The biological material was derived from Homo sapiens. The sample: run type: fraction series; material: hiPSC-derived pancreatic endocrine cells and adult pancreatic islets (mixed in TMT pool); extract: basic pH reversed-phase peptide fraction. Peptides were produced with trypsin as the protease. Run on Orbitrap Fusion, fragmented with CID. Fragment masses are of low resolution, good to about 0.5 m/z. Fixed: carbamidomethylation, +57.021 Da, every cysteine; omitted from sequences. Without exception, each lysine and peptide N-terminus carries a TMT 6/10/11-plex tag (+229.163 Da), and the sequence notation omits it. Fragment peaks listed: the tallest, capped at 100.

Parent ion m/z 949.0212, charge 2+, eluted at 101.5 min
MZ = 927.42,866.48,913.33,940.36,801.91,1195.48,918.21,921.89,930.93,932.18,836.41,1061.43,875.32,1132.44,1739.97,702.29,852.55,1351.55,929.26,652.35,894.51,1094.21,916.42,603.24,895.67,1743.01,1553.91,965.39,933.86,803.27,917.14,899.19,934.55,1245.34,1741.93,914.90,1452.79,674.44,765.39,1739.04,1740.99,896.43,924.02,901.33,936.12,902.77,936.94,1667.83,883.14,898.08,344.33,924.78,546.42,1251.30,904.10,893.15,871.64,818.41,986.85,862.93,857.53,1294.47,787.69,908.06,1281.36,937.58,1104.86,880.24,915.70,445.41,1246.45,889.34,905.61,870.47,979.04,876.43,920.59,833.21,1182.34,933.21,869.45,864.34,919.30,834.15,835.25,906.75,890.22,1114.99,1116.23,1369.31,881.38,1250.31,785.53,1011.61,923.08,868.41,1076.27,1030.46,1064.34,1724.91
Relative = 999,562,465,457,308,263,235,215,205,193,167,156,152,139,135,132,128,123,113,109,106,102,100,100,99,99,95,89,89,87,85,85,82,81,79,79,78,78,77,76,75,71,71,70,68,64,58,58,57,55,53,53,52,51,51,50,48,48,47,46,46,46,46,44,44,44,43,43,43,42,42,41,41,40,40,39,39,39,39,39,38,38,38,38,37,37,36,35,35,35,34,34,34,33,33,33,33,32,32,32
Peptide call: NTTGVTEEALKEF
Estimated probability: 99%
Formula: C78[13C]8H139N17[15N]2O28
Error: +1.7 ppm
Intensity explained: 31%
Source protein: Spectrin alpha chain, non-erythrocytic 1 (SPTAN1, Q13813)
Location: 2316-2328
Taxon: Homo sapiens
Precursor neutral mass: 1896.028 Da
Termini: one end was not made by the enzyme
Interpreted peaks:
mz,ion
866.48,b12++
940.36,p-H2O++
801.91,b11++
1195.48,y8
836.41,y5
1061.43,b8
1132.44,b9
702.29,b5
1351.55,y10
652.35,y3
603.24,b4
1553.91,y12
965.39,y6
803.27,b6
1452.79,y11
765.39,y4
818.41,y5-H2O